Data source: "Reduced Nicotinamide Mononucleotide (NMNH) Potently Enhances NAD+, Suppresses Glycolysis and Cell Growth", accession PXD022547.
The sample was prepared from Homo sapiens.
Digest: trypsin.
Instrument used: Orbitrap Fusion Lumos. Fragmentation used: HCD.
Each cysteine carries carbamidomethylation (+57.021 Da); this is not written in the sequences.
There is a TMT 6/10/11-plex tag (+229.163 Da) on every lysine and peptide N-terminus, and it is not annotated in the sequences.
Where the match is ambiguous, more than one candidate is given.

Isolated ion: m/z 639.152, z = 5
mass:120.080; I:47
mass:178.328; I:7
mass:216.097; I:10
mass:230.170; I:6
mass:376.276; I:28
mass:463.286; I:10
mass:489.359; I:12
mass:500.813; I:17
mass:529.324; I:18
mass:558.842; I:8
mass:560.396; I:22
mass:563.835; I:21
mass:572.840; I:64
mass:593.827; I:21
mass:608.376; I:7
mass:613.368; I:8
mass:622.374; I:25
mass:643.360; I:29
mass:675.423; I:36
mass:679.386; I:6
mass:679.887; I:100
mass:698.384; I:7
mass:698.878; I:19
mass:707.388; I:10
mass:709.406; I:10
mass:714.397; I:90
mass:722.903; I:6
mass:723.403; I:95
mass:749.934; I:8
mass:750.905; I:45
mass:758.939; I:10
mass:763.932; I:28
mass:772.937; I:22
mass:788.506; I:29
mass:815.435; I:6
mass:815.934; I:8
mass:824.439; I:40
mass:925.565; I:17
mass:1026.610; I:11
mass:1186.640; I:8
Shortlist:
* KVNAEGSVDSVFSQVCTHLDALK	99%
Mods: only the fixed ones
Molecular formula: C131[13C]12H234N33[15N]3O43S
Cleavages seen: 18 of 22
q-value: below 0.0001
Protein's organism: Homo sapiens
Peak annotations:
imm F	120.080
int. SQ	216.097
cleaved tag	230.170
y1+	376.276
y6++	463.286
y2+	489.359
b5++	500.813
b6++	529.324
y3+	560.396
b7-H2O++	563.835
b7++	572.840
y8++	593.827
b8-H2O++	613.368
b8++	622.374
y9++	643.360
y4+	675.423
b9++	679.887
y10-H2O++	698.384
y10-NH3++	698.878
y10++	707.388
b10-H2O++	714.397
b10++	723.403
y11++	750.905
b11-H2O++	763.932
b11++	772.937
y5+	788.506
y12-H2O++	815.435
y12-NH3++	815.934
y12++	824.439
y6+	925.565
y7+	1026.610
y8+	1186.640